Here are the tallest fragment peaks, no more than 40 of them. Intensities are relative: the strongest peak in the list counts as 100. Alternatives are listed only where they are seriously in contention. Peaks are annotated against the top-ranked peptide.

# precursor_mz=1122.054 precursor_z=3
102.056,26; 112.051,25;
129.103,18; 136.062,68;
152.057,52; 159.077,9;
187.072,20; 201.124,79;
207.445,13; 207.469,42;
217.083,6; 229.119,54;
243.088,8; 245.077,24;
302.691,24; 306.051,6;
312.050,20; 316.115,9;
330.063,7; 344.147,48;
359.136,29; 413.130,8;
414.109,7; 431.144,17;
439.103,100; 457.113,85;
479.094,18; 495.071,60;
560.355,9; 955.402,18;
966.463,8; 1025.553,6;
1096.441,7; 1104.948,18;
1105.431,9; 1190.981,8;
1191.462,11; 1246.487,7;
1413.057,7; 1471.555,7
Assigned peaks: 560.355 [y4+]; 229.119 [b2+]; 344.147 [b3+]; 129.103 [y1-H2O+]; 955.402 [y15-H3PO4++]; 201.124 [a2+]; 316.115 [internal EDA]; 431.144 [internal EDAD]; 102.056 [E immonium]
Sequence: VEDADEEGDDS[+79.9663]DFS[+79.9663]DDEEEEEEEKREK
Match probability: 0.60
Neutral mass: 3363.140 Da

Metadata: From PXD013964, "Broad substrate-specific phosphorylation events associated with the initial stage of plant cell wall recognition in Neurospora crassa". Taxon: Neurospora crassa. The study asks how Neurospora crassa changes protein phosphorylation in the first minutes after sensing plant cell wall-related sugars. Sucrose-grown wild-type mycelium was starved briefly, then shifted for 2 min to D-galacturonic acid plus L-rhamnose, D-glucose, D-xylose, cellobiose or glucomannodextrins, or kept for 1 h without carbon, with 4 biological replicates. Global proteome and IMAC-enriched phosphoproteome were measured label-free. Sample conditions: strain: FGSC 2489; genotype: wild type; medium: Vogel's salts, pre-grown on 2% sucrose; treatment: D-glucose; dose: 2 mM; time: 2 minute; extract: IMAC phosphopeptide enrichment. For digestion, trypsin was used. Spectrometer: Q Exactive.